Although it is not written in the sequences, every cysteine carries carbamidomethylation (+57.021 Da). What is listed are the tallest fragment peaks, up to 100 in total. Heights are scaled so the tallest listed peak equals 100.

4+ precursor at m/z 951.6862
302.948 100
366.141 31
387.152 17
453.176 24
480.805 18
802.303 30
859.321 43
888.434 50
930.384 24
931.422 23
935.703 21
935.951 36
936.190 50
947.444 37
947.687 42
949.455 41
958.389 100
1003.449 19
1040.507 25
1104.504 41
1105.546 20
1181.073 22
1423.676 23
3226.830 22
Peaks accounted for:
mz,ion
888.434,y(7)
1003.449,y(8) +D
1104.504,y(9) +T
1181.073,y(21)^2
1423.676,y(26)^2
949.455,y(26)^3
366.141,b(3) +(ac)-ADH
453.176,b(4) +S
802.303,b(7) +FSD
859.321,b(8) +G
958.389,b(9) +V
1040.507,y(9)-CH4SO
947.444,parent-NH3^4
387.152,PSDS internal
947.687,parent-NH3^4 13C
Proposed sequence: (ac)-ADHSFSDGVPSDSVEAAKNASNTEKLTDQVM(ox)QNPR
Match confidence: 0.90
Mass error: -4.8 ppm | Intensity explained: 63% | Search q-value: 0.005 | From protein: Nucleosome assembly protein 1-like 4 (NAP1L4, Q99733) | Taxon: Homo sapiens

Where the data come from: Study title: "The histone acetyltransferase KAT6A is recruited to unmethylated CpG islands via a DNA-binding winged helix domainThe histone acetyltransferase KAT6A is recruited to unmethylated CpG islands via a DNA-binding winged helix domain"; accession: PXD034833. In terms of species, the sample is from Homo sapiens. Affinity purification–mass spectrometry to identify interaction partners of the histone acetyltransferase KAT6A. FLAG-HA-tagged wild-type KAT6A, a winged helix WH1 KQ-AA DNA-binding mutant and a FLAG-HA-GFP control were stably expressed in HEK293 cells and immunoprecipitated, in biological triplicates. Experimental condition: strain: HEK293; material: cells; extract: FLAG immunoprecipitation. The enzyme used for digestion was trypsin. Fragmentation: HCD; instrument: Q Exactive HF.